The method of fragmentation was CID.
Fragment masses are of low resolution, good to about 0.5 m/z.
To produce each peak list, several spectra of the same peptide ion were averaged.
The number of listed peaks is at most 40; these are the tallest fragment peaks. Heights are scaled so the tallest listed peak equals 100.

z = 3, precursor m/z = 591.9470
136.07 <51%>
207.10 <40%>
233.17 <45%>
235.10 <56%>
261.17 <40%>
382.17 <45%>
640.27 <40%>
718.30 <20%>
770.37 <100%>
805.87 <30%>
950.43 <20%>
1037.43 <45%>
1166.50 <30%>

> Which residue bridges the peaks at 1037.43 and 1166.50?
The gap equals 129.07 and corresponds to glutamate (E), which has a residue mass of 129.04.

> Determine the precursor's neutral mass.
The value is 1772.819 Da, the product of (m/z − 1.00728) and 3.

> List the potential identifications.
YAFLLESTMNEYHR [near certain]

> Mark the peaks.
{"y12²⁺": 770.37, "b2": 235.10, "immonium Y": 136.07, "y8": 1037.43, "b3": 382.17, "a2": 207.10, "y10²⁺": 640.27, "y13²⁺": 805.87, "y9": 1166.50, "y5": 718.30, "y7": 950.43}

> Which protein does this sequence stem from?
Glutamate receptor ionotropic, kainate 5 (Grik5, Q63273), residues 717 to 730.